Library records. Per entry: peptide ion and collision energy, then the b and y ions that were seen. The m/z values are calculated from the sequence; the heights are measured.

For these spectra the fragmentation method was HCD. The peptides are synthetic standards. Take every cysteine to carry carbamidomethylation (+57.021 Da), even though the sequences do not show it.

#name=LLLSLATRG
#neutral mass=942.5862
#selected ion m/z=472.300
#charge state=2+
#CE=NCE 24
| mz | int | ion |
| --- | --- | --- |
| 227.175 | 83 | b2 |
| 333.188 | 7 | y3 |
| 340.259 | 11 | b3 |
| 359.216 | 14 | y7^2 |
| 404.225 | 48 | y4 |
| 415.758 | 3 | y8^2 |
| 427.292 | 16 | b4 |
| 517.309 | 41 | y5 |
| 540.376 | 6 | b5 |
| 604.341 | 72 | y6 |
| 717.425 | 100 | y7 |
| 830.509 | 9 | y8 |
$$$$

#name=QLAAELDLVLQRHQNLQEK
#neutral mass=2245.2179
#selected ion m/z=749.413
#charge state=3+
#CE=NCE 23
| mz | int | ion |
| --- | --- | --- |
| 242.150 | 30 | b2 |
| 313.187 | 13 | b3 |
| 647.355 | 9 | y10^2 |
| 696.889 | 4 | y11^2 |
| 753.431 | 17 | y12^2 |
| 810.944 | 22 | y13^2 |
| 867.487 | 35 | y14^2 |
| 932.008 | 35 | y15^2 |
| 967.526 | 39 | y16^2 |
| 1003.045 | 100 | y17^2 |
| 1059.587 | 4 | y18^2 |
$$$$

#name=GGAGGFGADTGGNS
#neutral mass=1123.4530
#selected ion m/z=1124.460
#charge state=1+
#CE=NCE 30
| mz | int | ion |
| --- | --- | --- |
| 186.087 | 10 | b3 |
| 220.093 | 21 | y2 |
| 243.109 | 22 | b4 |
| 277.114 | 9 | y3 |
| 300.130 | 48 | b5 |
| 334.136 | 27 | y4 |
| 435.183 | 68 | y5 |
| 447.199 | 81 | b6 |
| 504.220 | 44 | b7 |
| 550.210 | 42 | y6 |
| 575.257 | 66 | b8 |
| 621.247 | 32 | y7 |
| 678.269 | 80 | y8 |
| 690.284 | 100 | b9 |
| 791.332 | 64 | b10 |
| 825.337 | 52 | y9 |
| 848.353 | 26 | b11 |
| 882.359 | 31 | y10 |
| 905.375 | 30 | b12 |
| 939.380 | 32 | y11 |
| 1010.417 | 12 | y12 |
| 1019.418 | 29 | b13 |
$$$$

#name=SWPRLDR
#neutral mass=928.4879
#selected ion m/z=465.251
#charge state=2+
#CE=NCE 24
| mz | int | ion |
| --- | --- | --- |
| 175.119 | 100 | y1 |
| 274.119 | 42 | b2 |
| 290.146 | 2 | y2 |
| 320.682 | 7 | b5^2 |
| 328.696 | 43 | y5^2 |
| 403.230 | 6 | y3 |
| 421.735 | 5 | y6^2 |
| 527.273 | 2 | b4 |
| 559.331 | 2 | y4 |
| 640.357 | 18 | b5 |
| 656.384 | 17 | y5 |
| 755.383 | 99 | b6 |
$$$$

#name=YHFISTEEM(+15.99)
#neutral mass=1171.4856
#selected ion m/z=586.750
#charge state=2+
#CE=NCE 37
| mz | int | ion |
| --- | --- | --- |
| 166.053 | 80 | y1 |
| 295.096 | 6 | y2 |
| 301.130 | 100 | b2 |
| 448.198 | 87 | b3 |
| 561.282 | 9 | b4 |
| 648.314 | 2 | b5 |
| 749.362 | 1 | b6 |
| 878.404 | 2 | b7 |
$$$$

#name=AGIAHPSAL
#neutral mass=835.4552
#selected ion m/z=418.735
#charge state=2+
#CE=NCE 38
| mz | int | ion |
| --- | --- | --- |
| 129.066 | 27 | b2 |
| 132.102 | 73 | y1 |
| 203.139 | 20 | y2 |
| 242.150 | 14 | b3 |
| 290.171 | 15 | y3 |
| 313.187 | 5 | b4 |
| 387.224 | 100 | y4 |
| 450.246 | 36 | b5 |
| 524.283 | 10 | y5 |
| 547.299 | 4 | b6 |
| 595.320 | 11 | y6 |
| 634.331 | 16 | b7 |
| 705.368 | 3 | b8 |
| 708.404 | 3 | y7 |
| 765.425 | 10 | y8 |
$$$$

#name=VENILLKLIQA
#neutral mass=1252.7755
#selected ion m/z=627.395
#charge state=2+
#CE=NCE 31
| mz | int | ion |
| --- | --- | --- |
| 218.114 | 36 | y2 |
| 229.118 | 75 | b2 |
| 331.198 | 8 | y3 |
| 343.161 | 100 | b3 |
| 456.245 | 28 | b4 |
| 569.329 | 21 | b5 |
| 572.377 | 40 | y5 |
| 682.413 | 16 | b6 |
| 685.461 | 39 | y6 |
| 798.545 | 75 | y7 |
| 810.508 | 5 | b7 |
| 911.629 | 13 | y8 |
| 923.592 | 39 | b8 |
| 1025.672 | 29 | y9 |
| 1036.677 | 30 | b9 |
| 1154.714 | 5 | y10 |
$$$$

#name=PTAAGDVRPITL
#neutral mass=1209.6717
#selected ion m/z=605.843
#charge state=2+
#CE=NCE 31
| mz | int | ion |
| --- | --- | --- |
| 132.102 | 2 | y1 |
| 199.108 | 35 | b2 |
| 233.150 | 6 | y2 |
| 270.145 | 22 | b3 |
| 341.182 | 12 | b4 |
| 433.230 | 1 | b9^2 |
| 443.286 | 4 | y4 |
| 489.772 | 3 | b10^2 |
| 513.230 | 7 | b6 |
| 540.296 | 6 | b11^2 |
| 599.388 | 7 | y5 |
| 698.456 | 76 | y6 |
| 768.400 | 5 | b8 |
| 813.483 | 10 | y7 |
| 870.504 | 50 | y8 |
| 941.541 | 57 | y9 |
| 978.537 | 3 | b10 |
| 1012.579 | 100 | y10 |
| 1079.584 | 2 | b11 |
| 1113.626 | 57 | y11 |
$$$$

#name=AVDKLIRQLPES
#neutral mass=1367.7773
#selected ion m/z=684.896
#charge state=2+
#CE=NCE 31
| mz | int | ion |
| --- | --- | --- |
| 171.113 | 11 | b2 |
| 235.092 | 4 | y2 |
| 286.140 | 6 | b3 |
| 332.145 | 100 | y3 |
| 414.235 | 6 | b4 |
| 445.229 | 5 | y4 |
| 462.785 | 8 | b8^2 |
| 519.327 | 16 | b9^2 |
| 527.319 | 16 | b5 |
| 542.330 | 13 | y9^2 |
| 567.853 | 10 | b10^2 |
| 599.843 | 20 | y10^2 |
| 632.375 | 31 | b11^2 |
| 640.403 | 6 | b6 |
| 649.377 | 4 | y11^2 |
| 729.389 | 23 | y6 |
| 796.504 | 6 | b7 |
| 842.473 | 35 | y7 |
| 924.562 | 10 | b8 |
| 955.557 | 31 | y8 |
| 1037.647 | 77 | b9 |
| 1083.652 | 7 | y9 |
| 1198.679 | 16 | y10 |
$$$$

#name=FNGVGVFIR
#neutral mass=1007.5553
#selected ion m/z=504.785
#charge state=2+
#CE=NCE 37
| mz | int | ion |
| --- | --- | --- |
| 175.119 | 21 | y1 |
| 262.119 | 22 | b2 |
| 288.203 | 4 | y2 |
| 319.140 | 20 | b3 |
| 435.271 | 18 | y3 |
| 534.340 | 9 | y4 |
| 591.361 | 100 | y5 |
| 690.430 | 12 | y6 |
| 747.451 | 62 | y7 |
| 861.494 | 20 | y8 |
$$$$

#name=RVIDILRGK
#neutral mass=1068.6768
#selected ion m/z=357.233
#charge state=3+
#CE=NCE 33
| mz | int | ion |
| --- | --- | --- |
| 147.113 | 3 | y1 |
| 204.134 | 9 | y2 |
| 237.163 | 5 | y4^2 |
| 256.177 | 70 | b2 |
| 293.705 | 11 | y5^2 |
| 360.235 | 24 | y3 |
| 369.261 | 36 | b3 |
| 433.782 | 3 | b7^2 |
| 457.295 | 4 | y8^2 |
| 462.293 | 3 | b8^2 |
| 473.319 | 77 | y4 |
| 484.288 | 100 | b4 |
| 586.404 | 14 | y5 |
| 597.372 | 5 | b5 |
| 701.430 | 12 | y6 |
| 710.456 | 1 | b6 |
$$$$

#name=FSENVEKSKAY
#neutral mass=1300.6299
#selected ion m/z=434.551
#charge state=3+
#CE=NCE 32
| mz | int | ion |
| --- | --- | --- |
| 182.081 | 66 | y1 |
| 235.108 | 15 | b2 |
| 253.118 | 38 | y2 |
| 298.674 | 2 | y5^2 |
| 363.195 | 3 | y6^2 |
| 381.213 | 19 | y3 |
| 412.729 | 12 | y7^2 |
| 468.245 | 39 | y4 |
| 469.751 | 49 | y8^2 |
| 525.267 | 27 | b9^2 |
| 534.272 | 22 | y9^2 |
| 560.785 | 4 | b10^2 |
| 577.262 | 5 | b5 |
| 577.788 | 100 | y10^2 |
| 596.340 | 46 | y5 |
| 725.383 | 60 | y6 |
| 824.451 | 22 | y7 |
| 938.494 | 26 | y8 |
$$$$

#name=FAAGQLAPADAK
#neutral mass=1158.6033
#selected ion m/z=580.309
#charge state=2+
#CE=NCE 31
| mz | int | ion |
| --- | --- | --- |
| 147.113 | 48 | y1 |
| 218.150 | 25 | y2 |
| 219.113 | 87 | b2 |
| 290.150 | 19 | b3 |
| 333.177 | 7 | y3 |
| 347.171 | 7 | b4 |
| 407.227 | 4 | y8^2 |
| 475.230 | 10 | b5 |
| 501.267 | 100 | y5 |
| 572.304 | 92 | y6 |
| 588.314 | 8 | b6 |
| 685.388 | 60 | y7 |
| 813.446 | 14 | y8 |
| 870.468 | 47 | y9 |
| 941.505 | 51 | y10 |
| 1012.542 | 9 | y11 |
$$$$